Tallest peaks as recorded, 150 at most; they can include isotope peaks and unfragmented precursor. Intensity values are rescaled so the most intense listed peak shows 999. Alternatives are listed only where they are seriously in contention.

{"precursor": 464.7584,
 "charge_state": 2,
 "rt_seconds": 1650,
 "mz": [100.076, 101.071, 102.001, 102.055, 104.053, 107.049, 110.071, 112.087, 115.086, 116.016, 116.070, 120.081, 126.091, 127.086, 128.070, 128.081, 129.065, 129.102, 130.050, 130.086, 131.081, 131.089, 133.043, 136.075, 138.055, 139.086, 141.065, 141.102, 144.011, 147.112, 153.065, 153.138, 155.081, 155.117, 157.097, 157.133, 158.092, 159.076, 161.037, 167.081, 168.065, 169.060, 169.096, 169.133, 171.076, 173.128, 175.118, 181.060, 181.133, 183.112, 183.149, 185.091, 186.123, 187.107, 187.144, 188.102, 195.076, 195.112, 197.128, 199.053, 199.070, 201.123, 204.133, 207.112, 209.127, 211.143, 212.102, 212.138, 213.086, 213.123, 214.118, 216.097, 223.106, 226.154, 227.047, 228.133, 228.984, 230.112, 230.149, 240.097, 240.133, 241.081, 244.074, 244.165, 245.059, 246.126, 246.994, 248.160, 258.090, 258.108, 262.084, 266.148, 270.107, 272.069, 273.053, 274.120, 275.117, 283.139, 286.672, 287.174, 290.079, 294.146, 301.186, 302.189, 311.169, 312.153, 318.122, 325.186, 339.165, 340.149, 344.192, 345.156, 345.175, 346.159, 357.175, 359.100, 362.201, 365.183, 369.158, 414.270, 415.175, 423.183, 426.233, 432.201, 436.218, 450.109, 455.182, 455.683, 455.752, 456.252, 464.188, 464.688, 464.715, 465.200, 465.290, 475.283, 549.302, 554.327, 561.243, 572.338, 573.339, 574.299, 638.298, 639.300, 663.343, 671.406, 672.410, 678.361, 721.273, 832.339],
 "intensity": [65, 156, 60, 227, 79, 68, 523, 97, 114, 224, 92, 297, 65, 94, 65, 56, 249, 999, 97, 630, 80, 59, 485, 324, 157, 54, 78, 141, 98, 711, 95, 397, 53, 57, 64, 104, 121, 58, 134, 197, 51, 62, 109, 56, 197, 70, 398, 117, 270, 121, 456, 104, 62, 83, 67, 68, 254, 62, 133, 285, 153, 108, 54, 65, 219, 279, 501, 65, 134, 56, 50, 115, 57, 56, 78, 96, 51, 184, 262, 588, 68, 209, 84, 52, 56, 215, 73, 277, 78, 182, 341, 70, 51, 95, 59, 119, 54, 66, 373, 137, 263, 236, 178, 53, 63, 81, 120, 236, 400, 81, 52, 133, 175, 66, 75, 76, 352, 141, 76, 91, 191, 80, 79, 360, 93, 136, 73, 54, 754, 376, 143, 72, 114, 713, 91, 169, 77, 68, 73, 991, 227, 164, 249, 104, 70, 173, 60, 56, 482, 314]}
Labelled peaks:
129.102: y1-H2O
572.338: y5
455.752: p-H2O++
147.112: y1
130.086: y1-NH3
240.097: b2-H2O
339.165: b3-H2O
456.252: p-H2O++ M+1
286.672: y5++
362.201: y3
248.160: y2
230.149: y2-H2O
325.186: int(PIN)
102.055: Imm-E
573.339: y5 M+1
241.081: b2-NH3
230.112: a2
258.108: b2
345.175: y3-NH3
671.406: y6
475.283: y4
101.071: a1
287.174: y5++ M+1
436.218: b4-H2O
340.149: b3-NH3
426.233: int(PINT)
549.302: b5-H2O
357.175: b3
663.343: b6-H2O
554.327: y5-H2O
672.410: y6 M+1
131.089: y1-NH3 M+1
344.192: y3-H2O
Suggested sequence: QEVPINTK
P(correct): 99%
Close rivals: nothing close
PTMs: none; Explained intensity: 36%; Cleavages seen: 6 of 7; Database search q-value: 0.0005; Measured neutral mass: 927.502 Da; Residues the ladder does not order: Q1-E2

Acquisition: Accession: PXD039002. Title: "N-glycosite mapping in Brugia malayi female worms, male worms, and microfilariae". The sample material stems from Brugia malayi. Recorded for this sample: material: microfilariae; time: microfilariae; treatment: PNGase F deglycosylation in 18O water; extract: total tryptic peptides (no enrichment). The proteins were cleaved with trypsin. MS2 spectra: HCD, acquired on Q Exactive.